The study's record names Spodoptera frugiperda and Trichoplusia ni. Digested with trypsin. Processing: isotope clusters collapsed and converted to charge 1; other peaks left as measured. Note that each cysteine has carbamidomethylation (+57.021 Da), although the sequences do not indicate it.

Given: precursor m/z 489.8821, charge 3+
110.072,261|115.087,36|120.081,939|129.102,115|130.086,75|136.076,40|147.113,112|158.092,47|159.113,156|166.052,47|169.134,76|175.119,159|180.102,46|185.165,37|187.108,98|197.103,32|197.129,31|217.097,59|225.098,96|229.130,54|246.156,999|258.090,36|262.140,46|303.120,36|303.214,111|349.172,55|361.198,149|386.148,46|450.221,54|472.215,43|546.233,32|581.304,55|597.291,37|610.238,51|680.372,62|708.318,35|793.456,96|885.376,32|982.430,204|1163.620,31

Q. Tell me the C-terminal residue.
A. Lysine, symbol K.

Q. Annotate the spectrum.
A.
m/z 147.113: y1
m/z 262.140: y2
m/z 349.172: y3
m/z 450.221: y4
m/z 597.291: y5
m/z 885.376: y7
m/z 982.430: y8
m/z 129.102: y1-H2O
m/z 130.086: y1-NH3
m/z 217.097: y4-NH3++
m/z 708.318: y6-NH3
m/z 197.103: int(SH-CO)
m/z 225.098: int(SH)
m/z 258.090: int(PC)
m/z 386.148: int(PCQ)
m/z 110.072: imm(H)
m/z 120.081: imm(F)

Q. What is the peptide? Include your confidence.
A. FNSHPCQFTSDK
Est. probability: 99%
Next best: none close

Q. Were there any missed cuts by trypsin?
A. None present.